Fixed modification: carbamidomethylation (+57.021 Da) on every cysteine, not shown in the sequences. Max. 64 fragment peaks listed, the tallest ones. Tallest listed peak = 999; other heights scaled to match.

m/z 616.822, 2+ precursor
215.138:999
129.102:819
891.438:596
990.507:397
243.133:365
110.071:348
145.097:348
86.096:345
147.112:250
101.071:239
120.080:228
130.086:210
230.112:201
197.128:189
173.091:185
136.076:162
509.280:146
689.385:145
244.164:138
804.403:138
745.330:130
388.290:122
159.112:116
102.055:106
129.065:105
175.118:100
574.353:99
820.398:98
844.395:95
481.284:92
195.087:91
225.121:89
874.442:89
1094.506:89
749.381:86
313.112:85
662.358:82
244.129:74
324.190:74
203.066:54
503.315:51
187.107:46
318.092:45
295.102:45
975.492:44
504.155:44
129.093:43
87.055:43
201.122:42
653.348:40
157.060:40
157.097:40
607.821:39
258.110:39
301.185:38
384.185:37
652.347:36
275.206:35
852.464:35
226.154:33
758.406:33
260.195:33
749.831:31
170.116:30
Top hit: EIVSDDADKIK - very high
Mods: none
Matched intensity: 56%
Backbone bonds with an ion: 9 of 10
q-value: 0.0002
Measured neutral mass: 1231.629 Da
Residues whose order the peaks leave open: E1-I2
Marked peaks: y1 = 147.112 | y2 = 260.195 | y3 = 388.290 | y4 = 503.315 | y5 = 574.353 | y6 = 689.385 | y7 = 804.403 | y8 = 891.438 | y9 = 990.507 | b2 = 243.133 | y1-18 = 129.102 | y1-17 = 130.086 | b2-18 = 225.121 | b3-18 = 324.190 | a1 = 102.055 | a2 = 215.138 | internal VS-28 = 159.112 | internal VS = 187.107 | internal SD = 203.066 | internal DK = 244.129 | internal SDD = 318.092 | imm. L/I = 86.096

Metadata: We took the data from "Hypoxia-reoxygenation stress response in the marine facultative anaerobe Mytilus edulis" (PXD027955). Derived from Mytilus edulis. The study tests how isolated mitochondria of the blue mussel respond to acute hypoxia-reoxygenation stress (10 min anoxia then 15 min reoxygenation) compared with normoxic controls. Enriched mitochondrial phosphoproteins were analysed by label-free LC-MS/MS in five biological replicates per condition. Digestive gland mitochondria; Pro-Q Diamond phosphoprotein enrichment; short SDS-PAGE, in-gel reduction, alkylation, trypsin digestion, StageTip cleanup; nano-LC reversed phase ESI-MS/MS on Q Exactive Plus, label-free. Sample conditions: material: digestive gland mitochondria; extract: phosphoprotein enrichment; treatment: hypoxia-reoxygenation (10 min anoxia, 15 min reoxygenation). Enzyme used for proteolysis: trypsin.